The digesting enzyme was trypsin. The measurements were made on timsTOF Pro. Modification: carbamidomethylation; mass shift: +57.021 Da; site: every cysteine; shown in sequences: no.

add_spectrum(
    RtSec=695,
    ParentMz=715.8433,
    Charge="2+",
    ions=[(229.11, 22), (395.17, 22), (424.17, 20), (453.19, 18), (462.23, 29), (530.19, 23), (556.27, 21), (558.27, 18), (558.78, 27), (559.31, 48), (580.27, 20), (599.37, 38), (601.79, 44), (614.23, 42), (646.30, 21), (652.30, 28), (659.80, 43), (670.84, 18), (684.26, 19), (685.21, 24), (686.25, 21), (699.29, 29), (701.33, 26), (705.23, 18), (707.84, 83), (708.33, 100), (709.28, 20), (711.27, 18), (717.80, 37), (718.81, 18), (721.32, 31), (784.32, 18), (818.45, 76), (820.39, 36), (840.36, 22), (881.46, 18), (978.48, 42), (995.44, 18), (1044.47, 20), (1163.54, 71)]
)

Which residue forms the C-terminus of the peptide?
Lysine (K)

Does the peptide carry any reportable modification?
No, none to report.

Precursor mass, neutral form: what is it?
It comes to 1429.672 Da, via (m/z − 1.00728) × 2.

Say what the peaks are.
y8 at 818.45, y9 at 978.48, y10^2+ at 558.27, y11^2+ at 601.79, b2 at 229.11, b6 at 684.26, b8 at 840.36

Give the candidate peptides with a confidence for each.
LDSHCAGVTETLK, near certain

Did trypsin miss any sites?
Missed sites: 0.